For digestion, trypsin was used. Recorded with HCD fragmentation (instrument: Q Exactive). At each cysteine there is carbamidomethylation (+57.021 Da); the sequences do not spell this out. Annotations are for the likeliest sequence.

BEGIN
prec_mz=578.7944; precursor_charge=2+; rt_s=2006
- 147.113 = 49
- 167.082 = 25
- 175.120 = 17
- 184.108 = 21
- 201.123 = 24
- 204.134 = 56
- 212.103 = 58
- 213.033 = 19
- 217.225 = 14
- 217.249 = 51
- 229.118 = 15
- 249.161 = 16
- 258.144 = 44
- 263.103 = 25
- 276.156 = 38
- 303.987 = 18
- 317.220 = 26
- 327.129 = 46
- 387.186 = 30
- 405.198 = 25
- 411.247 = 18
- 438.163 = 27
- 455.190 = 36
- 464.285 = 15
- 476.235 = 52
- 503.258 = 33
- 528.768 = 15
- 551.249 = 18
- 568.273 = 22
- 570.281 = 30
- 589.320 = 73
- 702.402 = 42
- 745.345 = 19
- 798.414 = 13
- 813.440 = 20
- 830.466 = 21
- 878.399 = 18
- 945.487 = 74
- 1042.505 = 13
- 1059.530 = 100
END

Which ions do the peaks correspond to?
147.113	y1
276.156	y2
405.198	y3
476.235	y4
589.320	y5
702.402	y6
830.466	y7
945.487	y8
1059.530	y9
212.103	b2
327.129	b3
455.190	b4
568.273	b5
258.144	y2-H2O
387.186	y3-H2O
813.440	y7-NH3
1042.505	y9-NH3
438.163	b4-NH3
551.249	b5-NH3
184.108	a2
570.281	prec-NH3++

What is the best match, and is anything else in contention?
#1 PNDQILAEEK [99%]

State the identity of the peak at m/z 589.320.
m/z 589.320: y5, the last 5 residues (LAEEK), charge 1+.